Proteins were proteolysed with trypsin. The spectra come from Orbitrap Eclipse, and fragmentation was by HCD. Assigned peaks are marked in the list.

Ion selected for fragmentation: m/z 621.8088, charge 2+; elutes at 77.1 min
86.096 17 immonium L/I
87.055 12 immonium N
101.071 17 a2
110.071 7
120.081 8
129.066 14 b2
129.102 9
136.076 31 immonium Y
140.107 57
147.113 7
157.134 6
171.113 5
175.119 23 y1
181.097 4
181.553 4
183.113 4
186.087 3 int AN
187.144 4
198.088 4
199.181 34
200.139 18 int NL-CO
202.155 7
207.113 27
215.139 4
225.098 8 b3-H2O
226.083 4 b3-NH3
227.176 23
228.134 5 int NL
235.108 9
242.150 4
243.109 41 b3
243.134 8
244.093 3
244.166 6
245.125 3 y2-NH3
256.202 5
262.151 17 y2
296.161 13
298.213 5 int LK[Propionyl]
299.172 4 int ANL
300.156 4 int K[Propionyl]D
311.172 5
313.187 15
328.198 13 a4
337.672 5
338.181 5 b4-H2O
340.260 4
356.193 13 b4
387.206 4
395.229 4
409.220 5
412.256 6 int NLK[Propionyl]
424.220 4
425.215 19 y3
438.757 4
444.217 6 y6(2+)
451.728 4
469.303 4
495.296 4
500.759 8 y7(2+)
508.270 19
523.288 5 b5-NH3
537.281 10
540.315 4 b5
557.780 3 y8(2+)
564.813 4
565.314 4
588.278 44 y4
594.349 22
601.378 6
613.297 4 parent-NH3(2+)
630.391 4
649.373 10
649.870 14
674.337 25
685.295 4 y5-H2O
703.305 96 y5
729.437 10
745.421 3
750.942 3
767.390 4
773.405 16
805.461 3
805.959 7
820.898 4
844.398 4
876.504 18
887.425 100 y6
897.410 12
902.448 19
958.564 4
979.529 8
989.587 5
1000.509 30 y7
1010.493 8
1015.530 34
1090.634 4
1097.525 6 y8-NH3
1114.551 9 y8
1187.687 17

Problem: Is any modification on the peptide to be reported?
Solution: Yes, it carries propionylation on K5.

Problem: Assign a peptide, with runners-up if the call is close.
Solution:
#1 GANLK[Propionyl]DYYSR, 90%

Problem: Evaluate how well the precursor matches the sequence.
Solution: -0.8 ppm, based on a calculated m/z of 621.8093.